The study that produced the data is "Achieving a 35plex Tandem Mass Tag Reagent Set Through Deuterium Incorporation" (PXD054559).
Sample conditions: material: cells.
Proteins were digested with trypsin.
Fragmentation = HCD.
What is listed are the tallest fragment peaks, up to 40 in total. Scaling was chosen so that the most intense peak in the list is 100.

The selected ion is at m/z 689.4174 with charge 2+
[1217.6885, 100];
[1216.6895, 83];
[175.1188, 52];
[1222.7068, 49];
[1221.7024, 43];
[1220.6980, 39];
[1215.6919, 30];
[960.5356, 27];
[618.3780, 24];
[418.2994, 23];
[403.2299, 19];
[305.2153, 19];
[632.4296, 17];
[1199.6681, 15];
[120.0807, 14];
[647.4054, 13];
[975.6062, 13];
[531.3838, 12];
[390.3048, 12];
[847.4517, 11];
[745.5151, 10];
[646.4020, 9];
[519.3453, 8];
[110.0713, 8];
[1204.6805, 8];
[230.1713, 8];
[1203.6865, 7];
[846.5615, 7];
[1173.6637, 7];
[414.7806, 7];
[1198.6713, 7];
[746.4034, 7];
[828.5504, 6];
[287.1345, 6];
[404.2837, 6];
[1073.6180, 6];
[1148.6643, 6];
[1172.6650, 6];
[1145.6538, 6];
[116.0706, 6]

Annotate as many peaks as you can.
175.1188 is y1, 403.2299 is y3, 746.4034 is y6, 847.4517 is y7, 960.5356 is y8, 418.2994 is b1, 531.3838 is b2, 632.4296 is b3, 745.5151 is b4, 846.5615 is b5, 975.6062 is b6, 287.1345 is y2-NH3, 828.5504 is b5-H2O, 390.3048 is a1, 305.2153 is tag ion

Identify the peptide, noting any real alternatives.
[+304.2071]-ILTLTEVER, 99%

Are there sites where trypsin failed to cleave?
There are none.

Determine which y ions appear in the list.
y1, y3, y6, y7 and y8.